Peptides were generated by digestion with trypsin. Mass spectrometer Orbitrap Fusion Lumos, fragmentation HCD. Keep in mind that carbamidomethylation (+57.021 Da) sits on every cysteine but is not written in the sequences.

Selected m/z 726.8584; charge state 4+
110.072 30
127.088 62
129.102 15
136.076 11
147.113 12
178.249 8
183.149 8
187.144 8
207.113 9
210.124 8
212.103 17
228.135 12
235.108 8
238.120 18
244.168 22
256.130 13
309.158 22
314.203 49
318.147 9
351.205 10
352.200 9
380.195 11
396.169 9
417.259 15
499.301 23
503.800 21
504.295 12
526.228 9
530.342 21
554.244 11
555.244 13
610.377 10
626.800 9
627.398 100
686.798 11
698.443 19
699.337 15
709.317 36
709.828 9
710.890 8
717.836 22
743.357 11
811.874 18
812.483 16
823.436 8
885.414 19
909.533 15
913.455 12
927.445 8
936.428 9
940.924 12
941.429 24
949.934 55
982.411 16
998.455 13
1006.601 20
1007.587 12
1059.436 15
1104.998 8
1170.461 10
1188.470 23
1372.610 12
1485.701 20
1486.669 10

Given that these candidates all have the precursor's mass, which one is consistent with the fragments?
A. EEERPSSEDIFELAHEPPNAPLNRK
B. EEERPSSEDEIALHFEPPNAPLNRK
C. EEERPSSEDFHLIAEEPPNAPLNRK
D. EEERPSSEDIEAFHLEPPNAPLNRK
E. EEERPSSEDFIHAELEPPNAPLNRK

B = EEERPSSEDEIALHFEPPNAPLNRK. Ion types: b and y; matched: 13 for A, 17 for B, 13 for C, 15 for D and 13 for E.

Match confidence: 99%
Peak labels: y(1) (147.113) | y(3) (417.259) | y(4) (530.342) | y(5) (627.398) | y(5)^2 (314.203) | y(6) (698.443) | y(7) (812.483) | y(8) (909.533) | y(9) (1006.601) | y(9)^2 (503.800) | b(9) (1059.436) | b(10) (1188.470) | b(12) (1372.610) | b(12)^2 (686.798) | b(13) (1485.701) | b(13)^2 (743.357) | b(14)^2 (811.874) | b(15)^2 (885.414) | b(16)^2 (949.934) | b(17)^2 (998.455) | y(1)-H2O (129.102) | y(5)-NH3 (610.377) | b(4)-H2O (526.228) | b(10)-H2O (1170.461) | b(16)-H2O^2 (940.924) | b(16)-NH3^2 (941.429) | int PN (212.103) | int LN (228.135) | int PPN (309.158) | int PPNA (380.195) | imm H (110.072)